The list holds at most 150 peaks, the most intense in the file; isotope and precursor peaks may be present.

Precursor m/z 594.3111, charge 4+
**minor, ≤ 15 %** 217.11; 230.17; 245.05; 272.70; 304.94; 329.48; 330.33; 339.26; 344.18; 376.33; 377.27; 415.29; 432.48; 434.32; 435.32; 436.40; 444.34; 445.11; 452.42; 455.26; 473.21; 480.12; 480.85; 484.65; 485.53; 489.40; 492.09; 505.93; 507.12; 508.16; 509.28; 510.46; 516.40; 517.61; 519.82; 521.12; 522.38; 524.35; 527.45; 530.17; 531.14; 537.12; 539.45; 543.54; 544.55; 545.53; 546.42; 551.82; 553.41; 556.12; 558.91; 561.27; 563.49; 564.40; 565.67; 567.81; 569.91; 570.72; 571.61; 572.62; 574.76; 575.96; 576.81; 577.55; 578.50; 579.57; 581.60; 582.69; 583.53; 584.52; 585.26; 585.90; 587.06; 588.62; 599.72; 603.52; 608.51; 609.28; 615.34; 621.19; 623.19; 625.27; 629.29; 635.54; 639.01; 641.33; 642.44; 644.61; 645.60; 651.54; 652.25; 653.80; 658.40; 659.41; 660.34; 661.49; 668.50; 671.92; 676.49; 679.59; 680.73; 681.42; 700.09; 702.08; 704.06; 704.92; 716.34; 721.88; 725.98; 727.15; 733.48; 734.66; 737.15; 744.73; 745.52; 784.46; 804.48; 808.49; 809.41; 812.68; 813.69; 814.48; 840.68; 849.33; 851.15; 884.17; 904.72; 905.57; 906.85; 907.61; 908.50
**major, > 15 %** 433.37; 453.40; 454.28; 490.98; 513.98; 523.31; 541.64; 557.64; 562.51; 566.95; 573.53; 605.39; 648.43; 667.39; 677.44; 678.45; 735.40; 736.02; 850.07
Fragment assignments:
376.33 → y1
433.37 → y2
562.51 → y3
677.44 → y4
453.40 → y6^2
557.64 → y13^3
641.33 → y16^3
454.28 → b2
735.40 → b12^2
490.98 → b12^3
566.95 → b14^3
605.39 → b15^3
648.43 → b16^3
667.39 → b17^3
523.31 → a3 or b13^3
377.27 → y1 13C
434.32 → y2 13C
455.26 → b2 13C
563.49 → y3 13C
ID: [+229.1629]-SHPGPVVHISDNPMDEGK[+229.1629]
Conf.: very high
Mods: a TMT 6/10/11-plex tag on the N-terminus and a TMT 6/10/11-plex tag on K18
Intensity explained: 57%
Backbone bonds with an ion: 7 of 17
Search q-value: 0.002
Protein's organism: Homo sapiens

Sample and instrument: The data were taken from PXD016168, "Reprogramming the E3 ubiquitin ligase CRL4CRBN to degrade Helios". The sample was prepared from Homo sapiens. Sample details: run type: fraction series; strain: Jurkat; material: cells; health: T-cell acute lymphoblastic leukemia cell line; time: 4 hours; tmt channels: vehicle (DMSO) x3, ALV1 1 µM, ALV2 1 µM; fraction: 19. Protein digestion was performed with trypsin. Precursors were fragmented using CID; instrument: Orbitrap Fusion Lumos. Fragments were measured at unit resolution, so match them within 0.5 m/z.